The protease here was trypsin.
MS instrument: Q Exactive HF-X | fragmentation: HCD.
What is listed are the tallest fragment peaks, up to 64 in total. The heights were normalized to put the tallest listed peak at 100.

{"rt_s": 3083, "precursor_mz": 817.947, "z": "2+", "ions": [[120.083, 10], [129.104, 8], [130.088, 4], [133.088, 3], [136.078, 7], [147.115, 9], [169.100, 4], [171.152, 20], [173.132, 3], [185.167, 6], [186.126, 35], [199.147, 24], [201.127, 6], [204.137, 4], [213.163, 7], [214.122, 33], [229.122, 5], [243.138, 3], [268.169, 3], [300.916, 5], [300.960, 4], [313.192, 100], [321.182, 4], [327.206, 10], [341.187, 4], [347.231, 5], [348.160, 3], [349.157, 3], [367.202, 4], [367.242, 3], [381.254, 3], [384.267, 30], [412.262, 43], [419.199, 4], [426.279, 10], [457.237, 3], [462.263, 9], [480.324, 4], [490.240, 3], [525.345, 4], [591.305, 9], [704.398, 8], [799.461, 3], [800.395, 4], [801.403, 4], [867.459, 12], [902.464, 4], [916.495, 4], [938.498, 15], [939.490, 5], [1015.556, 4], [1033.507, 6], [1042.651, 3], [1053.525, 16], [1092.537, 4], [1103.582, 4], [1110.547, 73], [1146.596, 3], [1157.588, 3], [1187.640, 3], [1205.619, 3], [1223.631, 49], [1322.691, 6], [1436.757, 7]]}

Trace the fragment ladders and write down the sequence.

The neutral mass of the precursor (m/z 817.947, 2+) is 1633.879 Da.

y ladder (C-terminus first), start = water + proton (19.018):
y1 147.115: +128.097 = K
y3 347.231: +200.116 = maybe L/I + S, or T + V; order not shown
y4 462.263: +115.032 = D
y5 591.305: +129.042 = E
y6 704.398: +113.093 = L/I
y7 867.459: +163.061 = Y
y8 938.498: +71.039 = A
y9 1053.525: +115.027 = perhaps D
y10 1110.547: +57.022 = G
y11 1223.631: +113.084 = L/I
y12 1322.691: +99.060 = V
From the last y ion to the whole peptide (MH+): 312.20 = perhaps R + R

Start at 1.007 (a proton) and follow the b series from the N-terminus:
b2 199.147: +198.140 = perhaps V + V
b3 313.192: +114.045 = N
b4 412.262: +99.070 = V
b5 525.345: +113.083 = L/I

The steps fix {198.140}NVLG{115.027}AYLED{200.116}K, where a mass stands for residues that they leave open. Read L as L or I.

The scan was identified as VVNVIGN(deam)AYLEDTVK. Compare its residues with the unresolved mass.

The gap of 198.140 is VV, calculated 198.137.
The gap of 115.027 is N(deam), calculated 115.027.
The gap of 200.116 is TV, calculated 200.116.
The whole peptide comes to 1633.856 Da, against 1633.879 measured.

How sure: confident, 99%
Explained peaks: 147.115: y1, 347.231: y3, 462.263: y4, 591.305: y5, 704.398: y6, 867.459: y7, 938.498: y8, 1053.525: y9, 1110.547: y10, 1223.631: y11, 1322.691: y12, 1436.757: y13, 199.147: b2, 313.192: b3, 412.262: b4, 525.345: b5, 129.104: y1-H2O, 130.088: y1-NH3, 1092.537: y10-H2O, 1205.619: y11-H2O, 171.152: a2, 384.267: a4, 173.132: internal TV-CO, 185.167: internal VI-CO, 186.126: internal VN-CO, 201.127: internal TV, 213.163: internal VI, 214.122: internal VN, 243.138: internal LE, 327.206: internal NVI, 426.279: internal VNVI, 136.078: Y immonium